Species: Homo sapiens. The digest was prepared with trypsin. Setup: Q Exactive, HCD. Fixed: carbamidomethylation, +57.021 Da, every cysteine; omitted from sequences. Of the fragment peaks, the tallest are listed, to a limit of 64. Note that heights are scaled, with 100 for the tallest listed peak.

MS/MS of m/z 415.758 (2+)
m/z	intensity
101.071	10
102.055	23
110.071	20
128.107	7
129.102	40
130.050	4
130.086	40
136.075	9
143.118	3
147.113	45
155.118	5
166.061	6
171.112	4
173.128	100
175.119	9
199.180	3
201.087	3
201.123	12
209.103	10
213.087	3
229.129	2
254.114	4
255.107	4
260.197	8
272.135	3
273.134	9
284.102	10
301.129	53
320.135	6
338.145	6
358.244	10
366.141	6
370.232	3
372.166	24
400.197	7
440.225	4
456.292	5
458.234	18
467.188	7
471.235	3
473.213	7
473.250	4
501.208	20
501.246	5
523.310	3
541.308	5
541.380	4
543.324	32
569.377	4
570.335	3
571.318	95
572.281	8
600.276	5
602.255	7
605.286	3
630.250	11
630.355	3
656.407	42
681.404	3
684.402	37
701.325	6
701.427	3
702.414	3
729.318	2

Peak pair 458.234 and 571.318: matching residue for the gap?
gap=113.084; residue=leucine or isoleucine (L/I); residue mass=113.084

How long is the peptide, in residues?
Its length is 7 residues.

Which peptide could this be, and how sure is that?
1) DRVSLIK - 95%

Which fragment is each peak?
ion	m/z
y1 +K	147.113
y2 +I	260.197
y6++	358.244
b2 +DR	272.135
b4 +VS	458.234
b5 +L	571.318
b6 +I	684.402
y1-H2O	129.102
y1-NH3	130.086
b2-NH3	255.107
b4-H2O	440.225
a5	543.324
a6	656.407
internal RVSL	456.292

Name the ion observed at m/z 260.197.
The ion y2 gives the peak at m/z 260.197; it corresponds to the last 2 residues (IK), charge 1+.

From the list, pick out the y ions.
y1, y2 and y6.